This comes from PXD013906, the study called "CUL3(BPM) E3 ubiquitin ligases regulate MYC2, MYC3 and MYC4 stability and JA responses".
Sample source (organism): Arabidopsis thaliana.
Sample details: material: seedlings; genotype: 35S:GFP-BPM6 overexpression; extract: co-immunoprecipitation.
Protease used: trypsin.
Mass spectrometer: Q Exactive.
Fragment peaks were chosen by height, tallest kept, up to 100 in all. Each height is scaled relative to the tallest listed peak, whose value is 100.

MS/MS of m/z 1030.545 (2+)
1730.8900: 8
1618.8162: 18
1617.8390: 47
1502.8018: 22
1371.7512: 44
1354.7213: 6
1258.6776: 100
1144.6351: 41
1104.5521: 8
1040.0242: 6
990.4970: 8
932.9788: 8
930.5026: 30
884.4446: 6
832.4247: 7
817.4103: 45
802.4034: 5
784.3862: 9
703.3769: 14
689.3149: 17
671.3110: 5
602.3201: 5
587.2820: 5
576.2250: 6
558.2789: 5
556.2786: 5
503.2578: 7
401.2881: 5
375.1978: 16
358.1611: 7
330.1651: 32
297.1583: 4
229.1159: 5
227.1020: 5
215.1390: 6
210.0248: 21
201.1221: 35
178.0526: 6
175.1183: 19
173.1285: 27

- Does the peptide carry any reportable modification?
  Modifications to report: none.

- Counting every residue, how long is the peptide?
  18 amino acid residues.

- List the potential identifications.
  1. TVEIDMLNITINSLQAER 90%

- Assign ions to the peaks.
  173.1285 a2; 175.1183 y1; 201.1221 b2; 215.1390 int. IT; 330.1651 b3; 358.1611 int. EID; 375.1978 y3; 503.2578 y4; 558.2789 b5; 671.3110 b6-H2O; 689.3149 b6; 703.3769 y6; 784.3862 b7-H2O; 802.4034 b7; 817.4103 y7; 930.5026 y8; 1144.6351 y10; 1258.6776 y11; 1354.7213 y12-NH3; 1371.7512 y12; 1502.8018 y13; 1617.8390 y14; 1730.8900 y15

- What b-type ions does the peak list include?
  b2, b3, b5, b6 and b7.